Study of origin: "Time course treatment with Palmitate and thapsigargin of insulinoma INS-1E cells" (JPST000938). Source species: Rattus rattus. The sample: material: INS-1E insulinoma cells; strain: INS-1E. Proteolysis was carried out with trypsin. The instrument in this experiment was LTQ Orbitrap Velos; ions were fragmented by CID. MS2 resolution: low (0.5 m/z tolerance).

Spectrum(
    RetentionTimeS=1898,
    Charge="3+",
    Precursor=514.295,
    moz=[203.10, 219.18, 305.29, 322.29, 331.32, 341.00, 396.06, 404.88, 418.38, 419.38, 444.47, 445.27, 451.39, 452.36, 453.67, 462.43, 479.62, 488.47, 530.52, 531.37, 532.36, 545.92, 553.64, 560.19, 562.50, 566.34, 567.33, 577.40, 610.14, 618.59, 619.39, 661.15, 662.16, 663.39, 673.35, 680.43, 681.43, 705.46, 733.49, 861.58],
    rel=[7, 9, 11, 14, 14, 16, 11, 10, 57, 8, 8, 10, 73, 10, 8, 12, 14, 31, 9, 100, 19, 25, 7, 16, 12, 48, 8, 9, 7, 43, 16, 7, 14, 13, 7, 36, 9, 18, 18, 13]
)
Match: (itraq8)-LISDQNDK(itraq8)
P(correct): 0.99
Modifications: an iTRAQ 8-plex tag on the N-terminus and an iTRAQ 8-plex tag on K8
Calculated monoisotopic mass: 1539.8718 Da
Bond coverage: 7 of 7
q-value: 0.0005
Protein match: Lamin B2 (Lmnb2, D3ZLC1)
Protein positions: 287-294
Order not fixed by the main ion series: none
Ions assigned: b2+ = 531.37 | y1+ = 451.39 | b1+ = 418.38 | y2+ = 566.34 | b3+ = 618.59 | y3+ = 680.43 | b6++ = 488.47 | b7++ = 545.92 | b2+ M+1 = 532.36 | b4+ = 733.49 | b3+ M+1 = 619.39 | y3++ = 341.00 | b5+ = 861.58 | y7++ = 562.50 | y5++ = 462.43 | y4++ = 404.88 | y1+ M+1 = 452.36 | y3+ M+1 = 681.43 | y2+ M+1 = 567.33 | b1+ M+1 = 419.38